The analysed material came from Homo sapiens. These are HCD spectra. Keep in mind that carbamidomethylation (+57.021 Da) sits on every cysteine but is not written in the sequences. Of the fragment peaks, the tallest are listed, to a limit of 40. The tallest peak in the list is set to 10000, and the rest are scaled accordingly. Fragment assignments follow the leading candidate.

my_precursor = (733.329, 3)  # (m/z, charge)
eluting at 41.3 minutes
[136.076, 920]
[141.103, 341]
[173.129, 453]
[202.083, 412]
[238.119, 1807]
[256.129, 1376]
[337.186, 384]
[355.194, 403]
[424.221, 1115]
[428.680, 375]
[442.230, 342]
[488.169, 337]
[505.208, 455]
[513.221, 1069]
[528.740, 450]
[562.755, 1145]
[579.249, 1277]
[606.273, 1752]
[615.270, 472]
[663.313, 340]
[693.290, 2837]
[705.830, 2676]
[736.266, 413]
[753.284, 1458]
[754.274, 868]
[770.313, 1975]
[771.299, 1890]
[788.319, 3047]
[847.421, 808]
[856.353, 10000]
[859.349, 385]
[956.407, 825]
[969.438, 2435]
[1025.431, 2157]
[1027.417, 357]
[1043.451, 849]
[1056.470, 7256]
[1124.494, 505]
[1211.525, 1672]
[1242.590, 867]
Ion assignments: 136.08 = Y immonium, 202.08 = b2, 238.12 = PAS-H2O internal, 256.13 = PAS internal, 428.68 = y7++, 442.23 = PASVS internal, 488.17 = b5, 528.74 = y9++, 579.25 = y5, 693.29 = y6, 705.83 = y13++, 770.31 = b9-H2O, 771.30 = b9-NH3, 788.32 = b9, 856.35 = y7, 956.41 = b11, 969.44 = y8, 1025.43 = b12-H2O, 1043.45 = b12, 1056.47 = y9, 1124.49 = b13-H2O, 1211.53 = b14-H2O
Suggested sequence: SNNGN[Deamidated]GGSVPASVSIYNGDMEK
Estimated probability: 50%
Not ruled out: SNN[Deamidated]GNGGSVPASVSIYNGDMEK, 40%
Protein's organism: Homo sapiens
Precursor neutral mass: 2196.965 Da